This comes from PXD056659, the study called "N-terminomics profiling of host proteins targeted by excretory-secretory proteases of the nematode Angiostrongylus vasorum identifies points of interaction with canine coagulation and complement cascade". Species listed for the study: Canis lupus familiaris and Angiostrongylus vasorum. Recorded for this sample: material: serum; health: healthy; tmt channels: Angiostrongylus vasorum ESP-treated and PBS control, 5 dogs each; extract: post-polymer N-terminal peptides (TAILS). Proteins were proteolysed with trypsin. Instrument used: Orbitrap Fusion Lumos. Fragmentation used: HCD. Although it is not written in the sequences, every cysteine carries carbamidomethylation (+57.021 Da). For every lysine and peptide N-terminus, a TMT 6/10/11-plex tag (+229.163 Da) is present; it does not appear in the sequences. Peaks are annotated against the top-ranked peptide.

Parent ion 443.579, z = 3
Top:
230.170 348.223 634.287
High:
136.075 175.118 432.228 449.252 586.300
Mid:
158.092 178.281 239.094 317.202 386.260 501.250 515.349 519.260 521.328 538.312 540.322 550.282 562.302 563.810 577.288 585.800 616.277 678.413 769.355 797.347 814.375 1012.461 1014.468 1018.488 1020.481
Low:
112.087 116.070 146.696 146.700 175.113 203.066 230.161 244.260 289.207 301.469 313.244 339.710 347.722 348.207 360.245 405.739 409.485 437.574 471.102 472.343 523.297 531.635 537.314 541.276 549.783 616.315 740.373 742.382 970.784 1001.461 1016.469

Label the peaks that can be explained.
y1 (175.118); y3 2+ (348.223); y4 2+ (405.739); y5 2+ (449.252); b1 (317.202); b2 (432.228); b3 (519.260); b4 (634.287); b5 (797.347); y1-NH3 (158.092); y2-NH3 (515.349); y3-NH3 (678.413); y3-NH3 2+ (339.710); b3-H2O (501.250); b4-H2O (616.277); a1 (289.207); a5 (769.355); precursor-H2O 3+ (437.574); int DS (203.066); int YK (521.328); immonium R-NH3 (112.087); immonium Y (136.075); tag ion (230.170)

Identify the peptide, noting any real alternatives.
SDSDYKR
Match confidence: high

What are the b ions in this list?
b1, b2, b3, b4 and b5.

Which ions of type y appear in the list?
y1, y3, y4 and y5.